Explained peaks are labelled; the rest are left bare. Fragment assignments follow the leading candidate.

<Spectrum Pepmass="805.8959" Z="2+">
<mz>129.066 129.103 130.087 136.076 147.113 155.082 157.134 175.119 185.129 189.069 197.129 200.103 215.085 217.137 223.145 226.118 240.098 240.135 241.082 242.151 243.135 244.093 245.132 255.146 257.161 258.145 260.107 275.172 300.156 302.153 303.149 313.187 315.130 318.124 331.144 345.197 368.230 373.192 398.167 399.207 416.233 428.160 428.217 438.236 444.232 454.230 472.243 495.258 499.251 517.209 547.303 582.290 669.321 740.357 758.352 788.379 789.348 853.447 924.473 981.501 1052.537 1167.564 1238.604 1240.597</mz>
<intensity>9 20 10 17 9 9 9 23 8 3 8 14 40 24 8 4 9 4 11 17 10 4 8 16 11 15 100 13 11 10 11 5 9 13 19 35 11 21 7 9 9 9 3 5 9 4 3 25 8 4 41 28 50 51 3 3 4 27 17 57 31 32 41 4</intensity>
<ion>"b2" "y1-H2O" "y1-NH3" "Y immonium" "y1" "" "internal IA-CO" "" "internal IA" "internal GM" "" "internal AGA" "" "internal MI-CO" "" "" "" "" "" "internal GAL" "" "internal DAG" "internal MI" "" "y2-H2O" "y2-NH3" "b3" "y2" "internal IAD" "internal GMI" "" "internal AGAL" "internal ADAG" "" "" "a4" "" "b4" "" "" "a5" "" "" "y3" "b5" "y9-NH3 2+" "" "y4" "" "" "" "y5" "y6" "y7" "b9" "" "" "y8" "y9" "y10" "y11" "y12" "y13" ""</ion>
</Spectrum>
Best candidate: AGMIADAGALASSGYQK
Probability: 0.99
Competing matches: -
Modifications: none | Elemental formula: C68H111N19O24S | Error: +0.1 ppm | Cleavages seen: 15 of 16 | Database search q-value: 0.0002 | Order not fixed by the main ion series: A1-G2

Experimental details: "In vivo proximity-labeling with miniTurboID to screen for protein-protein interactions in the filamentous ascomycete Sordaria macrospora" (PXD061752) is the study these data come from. Source species: Sordaria macrospora. The sample: material: mycelium, biotin affinity-enriched proteins; medium: Biomalt maize medium. The protease here was trypsin. Instrument = Q Exactive HF. Charge deconvolution was applied to those fragments whose charge was readable.